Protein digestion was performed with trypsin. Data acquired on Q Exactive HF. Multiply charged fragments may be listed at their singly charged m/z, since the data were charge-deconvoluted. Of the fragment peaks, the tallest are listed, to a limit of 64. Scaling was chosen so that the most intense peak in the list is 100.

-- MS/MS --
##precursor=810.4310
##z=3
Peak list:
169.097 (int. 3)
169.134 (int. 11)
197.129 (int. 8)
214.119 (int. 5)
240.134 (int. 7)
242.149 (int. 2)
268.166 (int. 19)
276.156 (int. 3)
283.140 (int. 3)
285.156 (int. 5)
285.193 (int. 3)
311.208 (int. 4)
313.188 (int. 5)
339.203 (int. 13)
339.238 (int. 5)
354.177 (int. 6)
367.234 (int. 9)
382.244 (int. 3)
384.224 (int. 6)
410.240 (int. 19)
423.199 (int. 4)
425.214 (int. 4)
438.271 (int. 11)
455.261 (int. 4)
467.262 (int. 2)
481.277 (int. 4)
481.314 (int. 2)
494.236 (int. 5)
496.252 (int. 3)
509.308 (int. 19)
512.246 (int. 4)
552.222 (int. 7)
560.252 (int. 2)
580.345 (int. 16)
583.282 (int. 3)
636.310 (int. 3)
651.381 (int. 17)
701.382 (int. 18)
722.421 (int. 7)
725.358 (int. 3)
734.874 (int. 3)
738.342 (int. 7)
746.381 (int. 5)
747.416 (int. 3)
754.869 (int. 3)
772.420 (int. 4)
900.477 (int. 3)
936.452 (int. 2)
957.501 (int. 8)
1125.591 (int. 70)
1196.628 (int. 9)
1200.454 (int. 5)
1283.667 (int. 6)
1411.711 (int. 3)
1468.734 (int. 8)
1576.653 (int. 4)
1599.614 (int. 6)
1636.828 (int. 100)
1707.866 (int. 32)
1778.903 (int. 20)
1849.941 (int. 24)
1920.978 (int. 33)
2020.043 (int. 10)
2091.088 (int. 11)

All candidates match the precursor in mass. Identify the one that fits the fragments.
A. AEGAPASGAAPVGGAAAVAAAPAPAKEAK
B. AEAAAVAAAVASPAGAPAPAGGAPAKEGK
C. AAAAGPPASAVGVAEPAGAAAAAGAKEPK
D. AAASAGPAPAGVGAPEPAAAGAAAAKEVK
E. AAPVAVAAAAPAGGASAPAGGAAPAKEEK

Answer: E
Series b and y, matched ions: 0 for A, 0 for B, 2 for C, 1 for D and 25 for E.

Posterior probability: 0.99
Peak annotations: 276.156 -> y2, 701.382 -> y6, 772.420 -> y7, 900.477 -> y9, 957.501 -> y10, 1125.591 -> y12, 1196.628 -> y13, 1283.667 -> y14, 1411.711 -> y16, 1468.734 -> y17, 734.874 -> y17^2, 1636.828 -> y19, 1707.866 -> y20, 1778.903 -> y21, 1849.941 -> y22, 1920.978 -> y23, 2020.043 -> y24, 2091.088 -> y25, 240.134 -> b3, 339.203 -> b4, 410.240 -> b5, 509.308 -> b6, 580.345 -> b7, 651.381 -> b8, 722.421 -> b9, 311.208 -> a4, 382.244 -> a5, 481.314 -> a6, 169.097 -> internal-AP, 169.134 -> internal-PV-CO, 197.129 -> internal-PV, 214.119 -> internal-AAA, 242.149 -> internal-AVA, 268.166 -> internal-APV, 283.140 -> internal-PAGG, 285.156 -> internal-AAAA, 313.188 -> internal-AVAA, 354.177 -> internal-PAGGA, 367.234 -> internal-PVAV, 425.214 -> internal-PAGGAA, 438.271 -> internal-PVAVA